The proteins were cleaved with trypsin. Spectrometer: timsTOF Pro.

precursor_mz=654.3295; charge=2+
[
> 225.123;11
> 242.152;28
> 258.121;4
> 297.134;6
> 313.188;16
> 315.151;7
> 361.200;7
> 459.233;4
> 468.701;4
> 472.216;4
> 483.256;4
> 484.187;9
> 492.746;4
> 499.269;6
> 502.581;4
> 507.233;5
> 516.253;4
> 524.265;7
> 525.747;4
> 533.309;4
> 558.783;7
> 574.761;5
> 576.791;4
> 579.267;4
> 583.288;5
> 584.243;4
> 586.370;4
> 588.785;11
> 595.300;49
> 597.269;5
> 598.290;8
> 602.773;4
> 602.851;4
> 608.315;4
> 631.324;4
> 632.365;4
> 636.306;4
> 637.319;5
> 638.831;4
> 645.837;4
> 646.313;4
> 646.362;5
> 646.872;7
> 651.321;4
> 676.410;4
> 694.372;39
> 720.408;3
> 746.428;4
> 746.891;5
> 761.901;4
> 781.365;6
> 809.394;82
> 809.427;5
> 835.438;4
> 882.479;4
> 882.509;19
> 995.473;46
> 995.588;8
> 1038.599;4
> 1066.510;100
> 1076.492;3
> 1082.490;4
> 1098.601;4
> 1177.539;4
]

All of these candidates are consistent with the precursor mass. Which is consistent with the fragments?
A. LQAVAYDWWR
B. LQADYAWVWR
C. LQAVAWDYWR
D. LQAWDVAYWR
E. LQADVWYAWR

Candidate D, LQAWDVAYWR. Per candidate, the matched b and y ions number 6 for A, 5 for B, 6 for C, 10 for D and 7 for E.

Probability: 99%
Peak assignments: 225.123 is b2-NH3, 242.152 is b2, 313.188 is b3, 361.200 is y2, 499.269 is b4, 507.233 is y3-NH3, 524.265 is y3, 588.785 is y9-H2O^2, 595.300 is y4, 597.269 is b5-NH3, 694.372 is y5, 809.394 is y6, 995.473 is y7, 1066.510 is y8, 1177.539 is y9-NH3